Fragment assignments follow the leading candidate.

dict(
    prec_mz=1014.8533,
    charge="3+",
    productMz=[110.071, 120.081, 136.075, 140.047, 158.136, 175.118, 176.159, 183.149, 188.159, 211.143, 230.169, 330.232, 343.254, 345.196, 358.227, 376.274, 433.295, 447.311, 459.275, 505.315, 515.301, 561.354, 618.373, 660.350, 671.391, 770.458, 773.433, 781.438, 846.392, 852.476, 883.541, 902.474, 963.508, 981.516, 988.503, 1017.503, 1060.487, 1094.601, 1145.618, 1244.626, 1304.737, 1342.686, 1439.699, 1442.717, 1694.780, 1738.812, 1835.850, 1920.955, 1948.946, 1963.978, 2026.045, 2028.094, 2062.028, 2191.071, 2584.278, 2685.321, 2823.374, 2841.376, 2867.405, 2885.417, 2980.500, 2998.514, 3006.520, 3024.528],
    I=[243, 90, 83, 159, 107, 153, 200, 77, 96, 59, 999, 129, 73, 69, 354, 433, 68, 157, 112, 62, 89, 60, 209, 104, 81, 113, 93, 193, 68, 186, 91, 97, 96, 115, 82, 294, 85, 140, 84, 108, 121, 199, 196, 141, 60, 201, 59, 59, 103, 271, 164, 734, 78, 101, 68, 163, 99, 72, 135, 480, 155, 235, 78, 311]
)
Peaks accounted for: no assignments
Sequence: unidentified

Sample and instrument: Sample species: Nematostella vectensis. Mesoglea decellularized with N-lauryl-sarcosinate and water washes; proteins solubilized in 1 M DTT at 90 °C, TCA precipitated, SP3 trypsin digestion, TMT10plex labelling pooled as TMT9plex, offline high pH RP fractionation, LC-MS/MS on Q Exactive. Sample details: material: decellularized mesoglea (extracellular matrix). Digested with trypsin. These spectra were measured on Q Exactive.